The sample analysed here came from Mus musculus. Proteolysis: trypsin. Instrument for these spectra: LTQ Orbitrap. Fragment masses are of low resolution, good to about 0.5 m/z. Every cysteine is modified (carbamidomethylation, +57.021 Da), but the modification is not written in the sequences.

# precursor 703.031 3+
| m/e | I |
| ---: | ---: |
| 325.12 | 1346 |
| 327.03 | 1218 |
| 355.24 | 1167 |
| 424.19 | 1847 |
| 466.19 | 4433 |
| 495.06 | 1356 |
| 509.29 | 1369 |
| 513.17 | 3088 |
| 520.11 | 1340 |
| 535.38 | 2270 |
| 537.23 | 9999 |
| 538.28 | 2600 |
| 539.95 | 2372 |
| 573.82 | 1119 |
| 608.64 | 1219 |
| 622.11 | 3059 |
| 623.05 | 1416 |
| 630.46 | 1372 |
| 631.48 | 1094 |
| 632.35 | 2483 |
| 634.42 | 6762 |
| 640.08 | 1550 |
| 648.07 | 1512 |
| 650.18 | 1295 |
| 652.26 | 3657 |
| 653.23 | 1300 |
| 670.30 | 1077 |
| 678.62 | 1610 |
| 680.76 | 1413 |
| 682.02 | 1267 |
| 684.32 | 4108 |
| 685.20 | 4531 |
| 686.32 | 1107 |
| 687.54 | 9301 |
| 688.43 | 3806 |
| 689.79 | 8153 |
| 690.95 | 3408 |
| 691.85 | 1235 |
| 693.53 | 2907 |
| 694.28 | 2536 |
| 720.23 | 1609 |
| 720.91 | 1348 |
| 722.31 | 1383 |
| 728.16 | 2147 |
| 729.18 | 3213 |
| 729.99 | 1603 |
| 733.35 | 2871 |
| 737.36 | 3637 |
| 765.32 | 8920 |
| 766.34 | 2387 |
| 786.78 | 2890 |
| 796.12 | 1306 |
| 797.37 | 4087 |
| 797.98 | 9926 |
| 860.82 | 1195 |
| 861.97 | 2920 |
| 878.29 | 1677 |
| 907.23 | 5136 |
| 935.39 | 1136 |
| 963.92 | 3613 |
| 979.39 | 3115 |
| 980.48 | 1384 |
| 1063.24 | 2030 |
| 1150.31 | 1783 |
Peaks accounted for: {"y4": 535.38, "y5 +V": 634.42, "y6 +V": 733.35, "y12 2+": 685.20, "y14 2+ +PQ": 797.98, "y15 2+ +Q": 861.97, "b5": 513.17, "b12 2+": 652.26, "b13 2+ +A": 687.54, "b14 2+ +V": 737.36, "b15 2+ +V": 786.78, "b17 2+ +QI": 907.23, "b18 2+ +L": 963.92, "b7-H2O": 720.23}
Potential peptides:
* GTPEQPQCGFSNAVVQILR[Label:13C(6)] (good)
Elemental formula: C84[13C]6H145N27O29S; Theoretical neutral mass: 2106.0624 Da; Bond coverage: 9 of 18; Order not shown by the fragments: G1-E4, P6-Q7, C8-N12, Q16-I17